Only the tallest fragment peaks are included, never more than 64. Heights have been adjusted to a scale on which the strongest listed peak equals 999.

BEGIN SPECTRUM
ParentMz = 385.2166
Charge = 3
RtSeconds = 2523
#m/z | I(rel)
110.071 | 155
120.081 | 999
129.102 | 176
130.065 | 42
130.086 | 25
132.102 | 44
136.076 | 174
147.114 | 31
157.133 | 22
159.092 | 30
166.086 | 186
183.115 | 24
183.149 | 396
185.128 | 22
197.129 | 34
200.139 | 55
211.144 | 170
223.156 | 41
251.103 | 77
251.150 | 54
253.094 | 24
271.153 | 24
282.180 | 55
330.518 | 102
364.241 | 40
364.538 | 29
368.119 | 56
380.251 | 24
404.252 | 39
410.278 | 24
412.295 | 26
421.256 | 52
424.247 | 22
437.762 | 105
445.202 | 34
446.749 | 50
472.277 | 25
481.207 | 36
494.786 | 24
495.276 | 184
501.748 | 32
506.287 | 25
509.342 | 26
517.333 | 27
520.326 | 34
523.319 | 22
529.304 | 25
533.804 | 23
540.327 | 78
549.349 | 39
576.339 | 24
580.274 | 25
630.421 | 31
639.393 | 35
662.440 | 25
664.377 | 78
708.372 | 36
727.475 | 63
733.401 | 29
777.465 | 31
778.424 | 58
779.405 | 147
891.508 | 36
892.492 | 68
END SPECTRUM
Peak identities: [(166.09, "y1+ +F"), (211.14, "b2+ +PL"), (282.18, "b3+ +A"), (410.28, "b4+ +K"), (509.34, "b5+ +V"), (380.25, "b7++ +IH"), (437.76, "b8++ +D"), (494.79, "b9++ +N"), (197.13, "b4-NH3++"), (183.15, "a2+"), (157.13, "int(LA-CO)"), (185.13, "int(LA)"), (200.14, "int(AK)"), (223.16, "int(IH-CO)"), (251.15, "int(IH)"), (253.09, "int(HD)"), (412.30, "int(LAKV)"), (110.07, "imm(H)"), (120.08, "imm(F)")]
Best hit: PLAKVIHDNF
Reliability: high
Mods: none
Calculated monoisotopic mass: 1152.6291 Da
Precursor mass error: -1.0 ppm
Precursor neutral mass: 1152.628 Da

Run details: Organisms in this study: Escherichia coli and Homo sapiens. Experimental condition: strain: A549; material: cells. There was no protease digestion in this experiment. How were the spectra acquired? On Orbitrap Exploris 480, using HCD.